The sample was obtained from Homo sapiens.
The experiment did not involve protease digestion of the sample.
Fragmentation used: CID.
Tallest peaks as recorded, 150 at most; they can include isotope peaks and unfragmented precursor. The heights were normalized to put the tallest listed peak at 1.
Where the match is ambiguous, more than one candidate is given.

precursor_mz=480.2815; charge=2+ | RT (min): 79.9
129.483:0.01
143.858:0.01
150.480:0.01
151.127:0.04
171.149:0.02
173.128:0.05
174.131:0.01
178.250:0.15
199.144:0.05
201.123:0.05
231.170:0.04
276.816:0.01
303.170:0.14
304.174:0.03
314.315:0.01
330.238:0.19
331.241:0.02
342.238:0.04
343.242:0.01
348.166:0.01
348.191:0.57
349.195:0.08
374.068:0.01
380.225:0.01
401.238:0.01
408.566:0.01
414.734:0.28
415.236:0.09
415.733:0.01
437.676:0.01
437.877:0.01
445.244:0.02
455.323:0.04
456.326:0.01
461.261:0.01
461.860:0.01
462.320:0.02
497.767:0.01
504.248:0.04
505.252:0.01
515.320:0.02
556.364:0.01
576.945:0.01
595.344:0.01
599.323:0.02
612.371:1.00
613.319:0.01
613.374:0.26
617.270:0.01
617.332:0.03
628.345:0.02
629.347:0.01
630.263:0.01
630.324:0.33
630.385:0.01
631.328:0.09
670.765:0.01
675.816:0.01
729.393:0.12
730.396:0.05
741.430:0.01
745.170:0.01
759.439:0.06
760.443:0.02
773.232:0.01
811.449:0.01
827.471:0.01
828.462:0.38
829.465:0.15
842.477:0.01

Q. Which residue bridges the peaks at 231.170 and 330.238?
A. Peak-to-peak difference 99.068; matches valine (V), residue mass 99.068.

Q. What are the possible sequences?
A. SLFPGQVVI
Estimated probability: 99%

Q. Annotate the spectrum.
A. 231.170 y2 | 330.238 y3 | 515.320 y5 | 612.371 y6 | 759.439 y7 | 201.123 b2 | 348.191 b3 | 445.244 b4 | 630.324 b6 | 729.393 b7 | 828.462 b8 | 595.344 y6-NH3 | 173.128 a2 | 171.149 internal-VV-CO | 199.144 internal-VV | 415.236 internal-LFPG | 174.131 a2 M+1 | 331.241 y3 M+1 | 349.195 b3 M+1 | 613.374 y6 M+1 | 631.328 b6 M+1 | 730.396 b7 M+1 | 760.443 y7 M+1 | 829.465 b8 M+1

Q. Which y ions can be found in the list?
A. y2, y3, y5, y6 and y7.